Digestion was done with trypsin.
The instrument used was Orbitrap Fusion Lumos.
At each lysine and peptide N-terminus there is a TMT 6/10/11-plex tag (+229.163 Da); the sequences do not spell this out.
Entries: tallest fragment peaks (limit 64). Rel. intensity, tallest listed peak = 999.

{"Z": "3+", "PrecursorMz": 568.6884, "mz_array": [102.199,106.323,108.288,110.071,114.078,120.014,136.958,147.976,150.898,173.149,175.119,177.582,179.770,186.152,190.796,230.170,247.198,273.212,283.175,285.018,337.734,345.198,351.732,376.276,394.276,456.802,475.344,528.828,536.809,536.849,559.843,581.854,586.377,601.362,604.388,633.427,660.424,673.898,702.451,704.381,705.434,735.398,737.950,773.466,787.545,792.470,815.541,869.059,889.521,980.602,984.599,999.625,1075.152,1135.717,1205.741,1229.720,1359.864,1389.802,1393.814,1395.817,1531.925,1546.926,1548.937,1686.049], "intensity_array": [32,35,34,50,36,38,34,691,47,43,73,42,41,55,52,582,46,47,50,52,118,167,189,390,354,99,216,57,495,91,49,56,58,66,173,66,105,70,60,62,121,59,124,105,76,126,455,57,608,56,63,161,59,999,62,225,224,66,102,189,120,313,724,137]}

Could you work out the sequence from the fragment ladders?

A neutral mass of 1703.043 Da follows from the precursor at m/z 568.6884 with charge 3+.

y ladder, starting at 19.018 for water plus a proton, read from the C-terminus:
y1 376.276: +357.258 = K(+229.16)
y2 475.344: +99.068 = V
y3 604.388: +129.044 = E
y4 705.434: +101.046 = T
y5 792.470: +87.036 = S
y6 889.521: +97.051 = P
y8 1359.864: +470.343 = a gap consistent with K(+229.16) + L/I
Subtract the last y ion from the whole peptide (MH+): 344.19 = D with the terminal +229.16

b ions read from the N-terminal end; the starting point is a proton (1.007):
b1 345.198: +344.191 = D with the terminal +229.16
b2 702.451: +357.253 = K(+229.16)
b3 815.541: +113.090 = L/I
b5 999.625: +184.084 = a gap consistent with P + S
b7 1229.720: +230.095 = a gap consistent with E + T, or M + V
Between the last b ion and the whole peptide (MH+ - H2O): 456.32 = a gap consistent with K(+229.16) + V

It matches DKLPSTEVK, which is 1703.044 Da by calculation. Note that the steps do not separate L from I.

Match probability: 99%
Ion assignments: y6 at 889.521; whole tag at 230.170; b3 at 815.541; y1 at 376.276; b7 at 1229.720; y8 at 1359.864; y2 at 475.344; b2 2+ at 351.732; y3 at 604.388; b1 at 345.198; b5 at 999.625; y5 at 792.470; y4 at 705.434; b4 2+ at 456.802; a3 at 787.545; y7-H2O at 984.599; b2 at 702.451; y3-H2O at 586.377